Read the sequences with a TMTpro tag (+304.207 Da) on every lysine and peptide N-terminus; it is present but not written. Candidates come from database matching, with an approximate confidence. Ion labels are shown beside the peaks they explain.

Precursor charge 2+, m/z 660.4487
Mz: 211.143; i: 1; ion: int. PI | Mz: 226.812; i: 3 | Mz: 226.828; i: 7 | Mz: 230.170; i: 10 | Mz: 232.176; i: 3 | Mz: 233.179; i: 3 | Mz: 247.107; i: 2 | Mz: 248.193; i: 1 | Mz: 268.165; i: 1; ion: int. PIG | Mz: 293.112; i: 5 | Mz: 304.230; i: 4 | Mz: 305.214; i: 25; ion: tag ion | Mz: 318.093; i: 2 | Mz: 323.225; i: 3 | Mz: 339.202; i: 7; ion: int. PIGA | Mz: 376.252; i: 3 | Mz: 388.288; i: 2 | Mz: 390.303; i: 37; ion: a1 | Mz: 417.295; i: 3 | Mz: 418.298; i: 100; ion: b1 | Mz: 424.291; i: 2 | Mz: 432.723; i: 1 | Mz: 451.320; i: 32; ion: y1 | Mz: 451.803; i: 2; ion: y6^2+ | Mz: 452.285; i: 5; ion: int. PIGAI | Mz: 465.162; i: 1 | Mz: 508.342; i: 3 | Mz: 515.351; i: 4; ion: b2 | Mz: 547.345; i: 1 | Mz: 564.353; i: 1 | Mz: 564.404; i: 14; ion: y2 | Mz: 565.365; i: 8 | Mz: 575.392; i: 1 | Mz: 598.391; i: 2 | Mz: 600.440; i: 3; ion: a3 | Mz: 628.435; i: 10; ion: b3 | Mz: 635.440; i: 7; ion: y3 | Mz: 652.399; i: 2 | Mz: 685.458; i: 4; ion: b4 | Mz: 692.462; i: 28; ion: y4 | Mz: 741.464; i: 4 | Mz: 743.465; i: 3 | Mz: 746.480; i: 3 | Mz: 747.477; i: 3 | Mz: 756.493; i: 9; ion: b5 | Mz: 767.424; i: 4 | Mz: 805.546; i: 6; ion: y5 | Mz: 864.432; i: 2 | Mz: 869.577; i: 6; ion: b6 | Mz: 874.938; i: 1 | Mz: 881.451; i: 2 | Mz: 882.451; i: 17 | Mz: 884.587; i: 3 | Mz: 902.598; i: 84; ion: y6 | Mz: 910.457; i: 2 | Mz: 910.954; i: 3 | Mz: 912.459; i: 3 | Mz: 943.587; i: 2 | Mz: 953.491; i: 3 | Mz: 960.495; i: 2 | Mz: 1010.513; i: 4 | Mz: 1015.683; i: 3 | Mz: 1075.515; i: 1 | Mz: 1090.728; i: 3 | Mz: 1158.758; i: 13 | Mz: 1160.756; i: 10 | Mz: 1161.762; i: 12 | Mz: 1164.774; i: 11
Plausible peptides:
  LPIGAIK - 99%
Theoretical neutral mass: 1318.8834 Da; Error: -0.4 ppm; Matched intensity: 67%; Protein: Ribosomal RNA small subunit methyltransferase G 3 (rsmG3, Q6MGL7); Location: 205-211; Taxon: Bdellovibrio bacteriovorus; Residues whose order the peaks leave open: none

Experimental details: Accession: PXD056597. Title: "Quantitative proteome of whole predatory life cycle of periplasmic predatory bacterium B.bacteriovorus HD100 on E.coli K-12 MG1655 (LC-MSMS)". Sample from Bdellovibrio bacteriovorus HD100. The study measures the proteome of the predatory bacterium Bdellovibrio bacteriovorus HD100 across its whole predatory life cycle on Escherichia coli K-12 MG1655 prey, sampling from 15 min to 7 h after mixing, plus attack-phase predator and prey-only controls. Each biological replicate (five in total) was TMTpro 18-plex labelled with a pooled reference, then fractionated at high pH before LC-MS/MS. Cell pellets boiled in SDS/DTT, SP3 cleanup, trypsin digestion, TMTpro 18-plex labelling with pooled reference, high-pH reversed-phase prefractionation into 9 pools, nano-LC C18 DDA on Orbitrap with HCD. Sample details: strain: HD100 and K-12 MG1655; material: cell pellet; genotype: wild type; medium: Ca/HEPES buffer. Enzyme used for proteolysis: trypsin. Measurements were performed with Orbitrap Fusion Lumos as the instrument.